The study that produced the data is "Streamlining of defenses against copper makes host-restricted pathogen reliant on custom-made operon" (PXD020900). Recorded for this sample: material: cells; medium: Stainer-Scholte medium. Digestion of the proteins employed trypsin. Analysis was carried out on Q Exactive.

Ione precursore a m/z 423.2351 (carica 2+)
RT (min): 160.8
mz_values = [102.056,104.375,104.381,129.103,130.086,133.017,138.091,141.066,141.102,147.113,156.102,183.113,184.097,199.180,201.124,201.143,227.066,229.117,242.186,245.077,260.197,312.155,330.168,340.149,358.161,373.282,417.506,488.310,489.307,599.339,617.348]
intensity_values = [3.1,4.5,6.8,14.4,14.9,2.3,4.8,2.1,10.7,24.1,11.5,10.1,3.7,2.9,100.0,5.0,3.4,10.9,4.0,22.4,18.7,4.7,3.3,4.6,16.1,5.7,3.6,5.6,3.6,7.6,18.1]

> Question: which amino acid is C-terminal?
Residue: lysine (K).

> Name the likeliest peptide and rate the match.
DLEDILK
Confidence in the match: almost certain

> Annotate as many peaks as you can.
102.056 → E immonium
129.103 → y1-18
130.086 → y1-17
147.113 → y1
201.124 → a2
227.066 → internal ED-18
229.117 → b2
242.186 → y2-18
245.077 → internal ED
260.197 → y2
330.168 → a3
340.149 → b3-18
358.161 → b3
373.282 → y3
488.310 → y4
599.339 → y5-18
617.348 → y5

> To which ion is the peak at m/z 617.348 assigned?
Ion y5 is the peak at m/z 617.348: the last 5 residues (EDILK), charge 1+.

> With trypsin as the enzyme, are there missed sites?
There are none.